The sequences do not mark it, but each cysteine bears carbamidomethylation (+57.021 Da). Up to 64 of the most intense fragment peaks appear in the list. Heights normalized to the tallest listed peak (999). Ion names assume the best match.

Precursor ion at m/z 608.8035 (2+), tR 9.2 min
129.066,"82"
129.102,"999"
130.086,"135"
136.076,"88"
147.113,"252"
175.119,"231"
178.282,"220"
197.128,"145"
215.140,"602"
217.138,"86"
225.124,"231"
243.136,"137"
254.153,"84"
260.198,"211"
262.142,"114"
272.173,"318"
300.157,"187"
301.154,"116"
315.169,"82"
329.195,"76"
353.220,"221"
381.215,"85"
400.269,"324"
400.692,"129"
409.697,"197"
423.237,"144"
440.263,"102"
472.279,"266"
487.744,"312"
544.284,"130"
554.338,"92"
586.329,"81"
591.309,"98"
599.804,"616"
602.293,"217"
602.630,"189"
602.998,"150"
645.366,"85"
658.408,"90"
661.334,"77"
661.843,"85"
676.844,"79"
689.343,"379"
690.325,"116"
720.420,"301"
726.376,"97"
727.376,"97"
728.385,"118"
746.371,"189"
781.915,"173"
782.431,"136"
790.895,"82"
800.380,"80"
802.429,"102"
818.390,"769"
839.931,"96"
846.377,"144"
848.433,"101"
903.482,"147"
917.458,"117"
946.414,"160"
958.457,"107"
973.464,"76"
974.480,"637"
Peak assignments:
y1 147.11
y3 400.27
y5 689.34
y6 818.39
y6(2+) 409.70
y7 917.46
y8 974.48
y8(2+) 487.74
y9(2+) 544.28
b2 243.14
b3 300.16
y1-H2O 129.10
y1-NH3 130.09
y6-H2O 800.38
y6-H2O(2+) 400.69
b2-H2O 225.12
b4-H2O 381.22
a2 215.14
parent-H2O(2+) 599.80
Proposed peptide: ELGVECEPRK (almost certain, 99%)
Calculated mass: 1215.5918 Da; Intensity explained: 51%; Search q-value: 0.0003

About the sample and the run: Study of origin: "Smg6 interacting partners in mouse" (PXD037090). This sample is of Mus musculus origin. Conditions of this sample: material: chromatoid body from testis; genotype: Smg6 germ-cell conditional knockout (Ngn3-Cre); extract: DDX4 immunoprecipitation (chromatoid body isolation). The digest was prepared with trypsin. MS instrument: LTQ Orbitrap Elite | fragmentation: HCD.